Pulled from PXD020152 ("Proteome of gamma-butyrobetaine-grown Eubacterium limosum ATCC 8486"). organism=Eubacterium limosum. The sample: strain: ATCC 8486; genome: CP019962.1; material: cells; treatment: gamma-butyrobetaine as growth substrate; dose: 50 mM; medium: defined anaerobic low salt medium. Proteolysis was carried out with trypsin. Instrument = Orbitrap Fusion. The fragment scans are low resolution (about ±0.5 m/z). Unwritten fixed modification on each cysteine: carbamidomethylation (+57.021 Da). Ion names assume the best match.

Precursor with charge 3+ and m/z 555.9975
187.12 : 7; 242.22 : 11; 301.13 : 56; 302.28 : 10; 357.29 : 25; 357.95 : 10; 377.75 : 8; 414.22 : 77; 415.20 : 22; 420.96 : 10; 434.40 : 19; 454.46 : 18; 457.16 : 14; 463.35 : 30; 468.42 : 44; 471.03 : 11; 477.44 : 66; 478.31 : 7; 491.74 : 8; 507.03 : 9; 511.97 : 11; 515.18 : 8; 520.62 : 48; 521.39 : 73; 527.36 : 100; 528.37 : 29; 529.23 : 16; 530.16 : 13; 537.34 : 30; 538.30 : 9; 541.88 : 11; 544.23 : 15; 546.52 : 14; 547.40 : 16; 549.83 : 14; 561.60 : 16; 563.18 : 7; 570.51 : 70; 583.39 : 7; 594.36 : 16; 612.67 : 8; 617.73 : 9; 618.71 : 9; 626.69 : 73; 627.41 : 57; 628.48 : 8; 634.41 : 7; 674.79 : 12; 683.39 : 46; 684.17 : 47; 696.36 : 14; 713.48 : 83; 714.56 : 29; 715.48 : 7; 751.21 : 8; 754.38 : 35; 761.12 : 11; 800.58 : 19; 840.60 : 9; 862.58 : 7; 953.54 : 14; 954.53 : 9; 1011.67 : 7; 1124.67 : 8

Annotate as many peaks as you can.
y3 +PGK 301.13; y4 +I 414.22; y5 +I 527.36; y7 +SV 713.48; y7 2+ 357.29; y9 2+ +SI 457.16; b2 +LK 242.22; b6 696.36; b8 +GS 840.60; b8 2+ 420.96; b9 +I 953.54; b9 2+ 477.44; b10 2+ +S 520.62; b11 2+ +V 570.51; b13 2+ +II 683.39; y2-NH3 187.12; b5-H2O 563.18; b10-H2O 2+ 511.97; b4 or b9-H2O 2+ 468.42; b12 2+ or y6 626.69; y4 iso1 415.20; y5 iso1 528.37; y7 iso1 714.56; b9 iso1 954.53

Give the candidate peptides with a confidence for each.
LKEPIDGSISVIIPGK, probability 99%

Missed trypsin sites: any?
After K2; 1 in total.

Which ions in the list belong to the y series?
y3, y4, y5, y7 and y9.

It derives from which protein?
Beta sliding clamp (dnaN, A0ABT5UTR5), residues 183 to 198; it is shared, with other genes numbering 1.